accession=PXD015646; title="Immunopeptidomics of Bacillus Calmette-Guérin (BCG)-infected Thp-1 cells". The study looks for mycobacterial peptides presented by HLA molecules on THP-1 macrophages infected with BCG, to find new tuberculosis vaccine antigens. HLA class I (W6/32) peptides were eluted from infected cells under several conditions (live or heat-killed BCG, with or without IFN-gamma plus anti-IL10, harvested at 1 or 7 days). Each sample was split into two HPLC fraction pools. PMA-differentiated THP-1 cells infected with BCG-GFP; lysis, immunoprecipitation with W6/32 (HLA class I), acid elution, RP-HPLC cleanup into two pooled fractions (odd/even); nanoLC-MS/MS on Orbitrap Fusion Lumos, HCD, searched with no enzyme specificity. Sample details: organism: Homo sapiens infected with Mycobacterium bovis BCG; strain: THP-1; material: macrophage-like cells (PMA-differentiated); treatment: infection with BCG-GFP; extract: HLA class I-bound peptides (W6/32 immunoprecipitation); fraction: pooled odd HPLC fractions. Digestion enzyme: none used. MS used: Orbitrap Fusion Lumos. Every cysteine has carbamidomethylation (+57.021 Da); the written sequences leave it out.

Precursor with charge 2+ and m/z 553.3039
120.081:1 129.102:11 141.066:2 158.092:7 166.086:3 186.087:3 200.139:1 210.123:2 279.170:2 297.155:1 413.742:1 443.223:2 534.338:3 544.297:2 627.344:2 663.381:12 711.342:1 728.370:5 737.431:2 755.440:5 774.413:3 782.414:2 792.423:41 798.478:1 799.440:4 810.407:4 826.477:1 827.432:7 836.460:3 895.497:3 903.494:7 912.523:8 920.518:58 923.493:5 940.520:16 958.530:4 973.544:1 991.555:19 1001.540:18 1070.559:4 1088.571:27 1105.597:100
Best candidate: NAKEERVLF [99%]
Chemical formula: C49H80N14O15
Error: +0.4 ppm
Matched intensity: 78%
Backbone bonds with an ion: 8 of 8
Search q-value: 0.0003
Protein match: Regulatory-associated protein of mTOR (RPTOR, Q8N122)
Position in protein: 140-148
Neutral mass: 1104.593 Da
Residues the ladder does not order: none
Assignments:
parent 1105.597
y7 920.518
y6 792.423
y8 991.555
b8 940.520
y5 663.381
a8 912.523
a2 158.092
b7 827.432
y7-NH3 903.494
b6 728.370
b8-NH3 923.493
a7 799.440
b7-NH3 810.407
b2 186.087
y1 166.086
y6-H2O 774.413
y4 534.338
b4 443.223
y2 279.170
parent-H2O²⁺ 544.297
F immonium 120.081
b3-NH3 297.155
internal-AK 200.139
y8-H2O 973.544
b6-NH3 711.342